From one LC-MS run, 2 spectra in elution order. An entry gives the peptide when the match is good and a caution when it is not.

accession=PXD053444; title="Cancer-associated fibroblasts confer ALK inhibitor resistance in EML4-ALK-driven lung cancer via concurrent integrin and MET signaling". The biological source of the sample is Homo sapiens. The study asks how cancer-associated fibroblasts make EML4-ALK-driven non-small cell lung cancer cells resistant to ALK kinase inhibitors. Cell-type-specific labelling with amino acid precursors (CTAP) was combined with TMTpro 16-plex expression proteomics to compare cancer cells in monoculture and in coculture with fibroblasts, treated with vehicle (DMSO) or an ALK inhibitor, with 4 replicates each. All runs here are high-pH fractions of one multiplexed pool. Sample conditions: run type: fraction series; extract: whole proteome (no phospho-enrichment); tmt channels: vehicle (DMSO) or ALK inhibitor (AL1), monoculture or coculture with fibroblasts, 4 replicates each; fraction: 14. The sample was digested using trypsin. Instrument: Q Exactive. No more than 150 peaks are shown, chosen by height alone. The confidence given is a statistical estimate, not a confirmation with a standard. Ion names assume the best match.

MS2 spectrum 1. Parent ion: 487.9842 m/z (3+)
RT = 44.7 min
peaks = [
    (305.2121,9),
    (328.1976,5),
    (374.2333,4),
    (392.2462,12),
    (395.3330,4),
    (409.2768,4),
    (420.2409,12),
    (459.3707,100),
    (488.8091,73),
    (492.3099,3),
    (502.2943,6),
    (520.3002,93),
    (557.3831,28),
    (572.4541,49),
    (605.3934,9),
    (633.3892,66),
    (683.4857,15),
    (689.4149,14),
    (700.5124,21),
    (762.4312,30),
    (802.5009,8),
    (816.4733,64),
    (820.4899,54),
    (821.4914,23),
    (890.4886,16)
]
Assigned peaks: -
Top candidate: no confident match
Measured neutral mass: 1460.931 Da

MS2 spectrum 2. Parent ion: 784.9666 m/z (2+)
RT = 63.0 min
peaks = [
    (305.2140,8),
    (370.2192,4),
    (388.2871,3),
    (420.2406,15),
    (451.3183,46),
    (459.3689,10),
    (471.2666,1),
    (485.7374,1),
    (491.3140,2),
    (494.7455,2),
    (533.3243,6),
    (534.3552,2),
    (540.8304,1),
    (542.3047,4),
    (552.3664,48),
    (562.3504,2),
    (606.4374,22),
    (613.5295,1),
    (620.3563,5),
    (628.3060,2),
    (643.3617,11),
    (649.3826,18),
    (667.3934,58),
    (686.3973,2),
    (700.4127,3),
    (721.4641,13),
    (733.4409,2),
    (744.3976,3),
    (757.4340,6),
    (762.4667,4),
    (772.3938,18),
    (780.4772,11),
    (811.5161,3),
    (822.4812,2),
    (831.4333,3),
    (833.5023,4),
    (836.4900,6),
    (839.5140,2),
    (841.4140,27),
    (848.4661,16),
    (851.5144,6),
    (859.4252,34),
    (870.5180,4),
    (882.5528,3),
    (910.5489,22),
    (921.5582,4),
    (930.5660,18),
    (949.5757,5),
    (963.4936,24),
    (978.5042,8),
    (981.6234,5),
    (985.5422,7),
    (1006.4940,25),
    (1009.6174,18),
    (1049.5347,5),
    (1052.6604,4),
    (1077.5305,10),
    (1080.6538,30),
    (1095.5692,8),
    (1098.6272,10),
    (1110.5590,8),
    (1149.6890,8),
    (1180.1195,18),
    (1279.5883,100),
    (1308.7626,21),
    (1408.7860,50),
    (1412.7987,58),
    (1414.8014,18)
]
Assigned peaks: 305.21: tag ion, 420.24: b1, 451.32: y1, 533.32: b2, 721.46: y3, 733.44: b4, 836.49: y4, 848.47: b5, 1149.69: y7
Top candidate: (tmtpro)-DLISDRNK(tmtpro)
Reliability: speculative
Close rivals: (tmtpro)-DLLSDRNK(tmtpro) [speculative]; (tmtpro)-DLSIDRNK(tmtpro) [speculative]
Measured neutral mass: 1567.919 Da